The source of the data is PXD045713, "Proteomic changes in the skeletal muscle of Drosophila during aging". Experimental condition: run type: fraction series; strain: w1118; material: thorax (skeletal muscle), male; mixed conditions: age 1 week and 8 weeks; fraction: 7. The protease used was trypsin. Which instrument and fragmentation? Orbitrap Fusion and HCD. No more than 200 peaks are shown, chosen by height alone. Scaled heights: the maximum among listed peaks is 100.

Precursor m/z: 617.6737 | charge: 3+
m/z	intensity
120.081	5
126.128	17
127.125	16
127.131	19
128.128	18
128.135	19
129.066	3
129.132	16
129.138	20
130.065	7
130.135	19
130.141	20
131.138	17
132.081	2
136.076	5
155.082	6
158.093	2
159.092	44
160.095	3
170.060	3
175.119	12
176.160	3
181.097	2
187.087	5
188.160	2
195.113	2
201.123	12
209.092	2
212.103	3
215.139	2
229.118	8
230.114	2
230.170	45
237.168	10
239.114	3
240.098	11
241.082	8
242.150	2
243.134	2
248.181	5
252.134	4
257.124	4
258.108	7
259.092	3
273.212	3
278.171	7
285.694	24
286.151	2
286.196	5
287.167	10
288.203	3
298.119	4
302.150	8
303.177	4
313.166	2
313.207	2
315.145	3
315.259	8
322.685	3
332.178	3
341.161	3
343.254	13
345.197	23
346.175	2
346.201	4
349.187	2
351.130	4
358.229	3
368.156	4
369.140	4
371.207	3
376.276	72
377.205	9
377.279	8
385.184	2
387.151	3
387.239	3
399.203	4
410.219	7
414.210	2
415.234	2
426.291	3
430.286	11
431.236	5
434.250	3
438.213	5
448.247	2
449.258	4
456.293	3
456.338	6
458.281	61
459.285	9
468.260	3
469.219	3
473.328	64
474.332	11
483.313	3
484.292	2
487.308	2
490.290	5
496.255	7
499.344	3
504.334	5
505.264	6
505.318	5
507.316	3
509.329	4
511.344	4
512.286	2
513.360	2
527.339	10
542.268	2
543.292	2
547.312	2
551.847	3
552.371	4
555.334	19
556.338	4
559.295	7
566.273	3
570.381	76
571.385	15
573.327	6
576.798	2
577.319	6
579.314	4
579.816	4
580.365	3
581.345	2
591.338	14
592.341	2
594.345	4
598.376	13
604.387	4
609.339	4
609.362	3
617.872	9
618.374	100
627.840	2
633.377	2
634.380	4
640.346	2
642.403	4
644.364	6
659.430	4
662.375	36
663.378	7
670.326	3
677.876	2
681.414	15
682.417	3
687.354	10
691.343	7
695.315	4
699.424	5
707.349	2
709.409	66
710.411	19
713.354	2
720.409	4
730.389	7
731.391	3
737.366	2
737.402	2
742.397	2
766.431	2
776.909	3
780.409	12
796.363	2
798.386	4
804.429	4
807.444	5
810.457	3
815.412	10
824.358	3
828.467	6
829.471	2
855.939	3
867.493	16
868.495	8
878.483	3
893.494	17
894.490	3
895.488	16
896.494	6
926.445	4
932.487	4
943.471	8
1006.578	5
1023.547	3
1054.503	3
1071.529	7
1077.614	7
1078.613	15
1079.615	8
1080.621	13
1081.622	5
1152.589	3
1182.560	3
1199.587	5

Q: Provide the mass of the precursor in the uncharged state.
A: It is 1849.999 Da, since (m/z − 1.00728) × 3 gives that value.

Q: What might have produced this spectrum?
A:
* (tmt)-DLPPGWQEEPPK(tmt): confident, 99%

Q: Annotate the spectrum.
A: reporter ion 126.128, reporter ion 127.125, reporter ion 127.131, reporter ion 128.128, reporter ion 128.135, reporter ion 129.132, reporter ion 129.138, reporter ion 130.135, reporter ion 130.141, reporter ion 131.138, internal-PG 155.082, imm. W 159.092, imm. W isotope 160.095, internal-PP 195.113, internal-QE-CO 230.114, intact tag 230.170, y_2^2 237.168, internal-QE-H2O 240.098, internal-EE-H2O 241.082, internal-PPG 252.134, internal-QE 258.108, internal-EE 259.092, y_3^2 285.694, y_3^2 isotope 286.196, internal-WQ 315.145, internal-PGW 341.161, b_1 345.197, b_1 isotope 346.201, internal-QEE-H2O 369.140, y_1 376.276, y_1 isotope 377.279, internal-QEE 387.151, a_2 430.286, internal-PPGW 438.213, b_2 458.281, b_2 isotope 459.285, internal-PGWQ 469.219, y_2 473.328, y_2 isotope 474.332, a_3 527.339, y_3-H2O 552.371, b_3 555.334, b_3 isotope 556.338, internal-PPGWQ 566.273, y_3 570.381, y_3 isotope 571.385, b_4-H2O 634.380, y_4-H2O 681.414, y_4-H2O isotope 682.417, internal-PPGWQE 695.315, y_4 699.424, b_5 709.409, b_5 isotope 710.411, y_5-H2O 810.457, y_5 828.467, y_5 isotope 829.471, a_6 867.493, a_6 isotope 868.495, b_6 895.488, b_6 isotope 896.494, b_7 1023.547, b_8 1152.589

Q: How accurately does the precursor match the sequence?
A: The m/z calculates to 617.6733, so the error is +0.7 ppm.